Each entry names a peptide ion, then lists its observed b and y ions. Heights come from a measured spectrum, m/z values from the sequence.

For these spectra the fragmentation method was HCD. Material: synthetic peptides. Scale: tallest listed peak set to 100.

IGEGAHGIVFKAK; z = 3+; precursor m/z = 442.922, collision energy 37
218.150,100 y2
147.113,66 y1
622.294,61 b7
450.277,53 y8 2+
762.487,53 y7
493.313,33 y4
607.338,33 y12 2+
346.245,31 y3
171.113,30 b2
592.382,23 y5
899.546,18 y8
514.306,13 y10 2+
565.273,9 b6
705.466,9 y6
555.309,5 b11 2+
485.795,4 y9 2+
578.827,4 y11 2+
1027.605,4 y10
283.140,1 b6 2+
300.155,1 b3
311.651,1 b7 2+
970.583,1 y9

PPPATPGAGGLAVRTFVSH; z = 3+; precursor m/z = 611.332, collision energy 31
156.077,100 y1
684.873,64 y14 2+
243.109,45 y2
819.442,43 y17 2+
195.113,26 b2
838.960,17 b18 2+
867.968,17 y18 2+
735.397,15 y15 2+
795.444,11 b17 2+
770.915,9 y16 2+
464.250,6 b5
636.346,6 y13 2+
746.394,6 y6
916.500,6 y8
1368.738,6 y14
342.177,4 y3
363.203,4 b4
572.317,4 y11 2+
607.836,4 y12 2+
745.909,4 b16 2+
803.405,4 b10
845.463,4 y7
1143.627,4 y11
373.701,2 y6 2+
590.293,2 y5
1214.664,2 y12

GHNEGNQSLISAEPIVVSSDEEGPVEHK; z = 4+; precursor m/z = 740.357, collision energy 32
811.407,100 y15 2+
1213.533,89 y11
1312.602,78 y12
937.412,54 b9
824.328,45 b8
666.357,41 y6
741.378,37 y21 3+
1411.670,34 y13
1126.501,28 y10
706.339,26 y13 2+
284.172,25 y2
1621.807,25 y15
412.668,24 b8 2+
737.296,21 b7
924.442,21 y8
954.963,21 y18 2+
795.400,18 y7
1011.505,18 y19 2+
147.113,16 y1
195.088,16 b2
438.173,16 b4
609.238,16 b6
609.336,14 y5
656.804,13 y12 2+
1039.469,13 y9
413.214,12 y3
607.270,12 y11 2+
875.928,12 y16 2+
911.447,11 y17 2+
469.210,9 b9 2+
569.268,9 b11 2+
1050.496,9 b10
309.131,8 b3
369.152,8 b7 2+
541.274,8 y15 3+
305.122,7 b6 2+
495.195,7 b5
333.682,5 y6 2+
525.752,5 b10 2+
762.881,5 y14 2+
1137.528,5 b11
1524.754,5 y14

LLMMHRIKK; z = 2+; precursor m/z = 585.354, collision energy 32
943.533,100 y7
227.175,87 b2
472.270,85 y7 2+
812.492,59 y6
681.452,54 y5
528.812,53 y8 2+
512.301,37 b8 2+
147.113,28 y1
1023.595,24 b8
358.216,22 b3
544.393,20 y4
275.208,14 y2
406.750,12 y6 2+
782.416,12 b6
895.500,11 b7
1056.617,9 y8
341.230,7 y5 2+
388.292,4 y3
448.254,3 b7 2+
626.315,3 b5
391.712,2 b6 2+
489.256,2 b4

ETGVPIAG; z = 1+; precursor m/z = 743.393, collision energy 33
357.213,100 y4
288.119,18 b3
260.160,6 y3
387.187,6 b4
231.098,3 b2
484.240,3 b5
597.324,2 b6

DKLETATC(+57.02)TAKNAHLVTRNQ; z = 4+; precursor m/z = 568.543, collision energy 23
676.681,100 y18 3+
638.987,50 y17 3+
552.279,33 b15 3+
244.129,17 b2
514.584,17 b14 3+
595.972,17 y16 3+

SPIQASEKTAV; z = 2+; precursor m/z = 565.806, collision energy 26
833.436,100 y8
705.378,99 y7
507.267,86 b10 2+
634.341,62 y6
426.235,59 b4
298.176,52 b3
522.290,49 y10 2+
185.092,48 b2
946.520,44 y9
497.272,43 b5
942.489,38 b9
1013.526,31 b10
471.748,30 b9 2+
189.123,27 y2
118.086,20 y1
418.266,20 y4
841.441,19 b8
473.764,18 y9 2+
713.346,17 b7
290.171,12 y3
547.309,12 y5
584.304,12 b6
417.222,5 y8 2+
421.224,4 b8 2+

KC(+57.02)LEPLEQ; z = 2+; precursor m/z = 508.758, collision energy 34
147.076,100 y1
531.260,41 b4
741.396,30 b6
870.439,21 b7
628.312,16 b5
486.256,15 y4
276.119,10 y2
402.217,7 b3
289.133,5 b2
314.660,5 b5 2+
266.133,2 b4 2+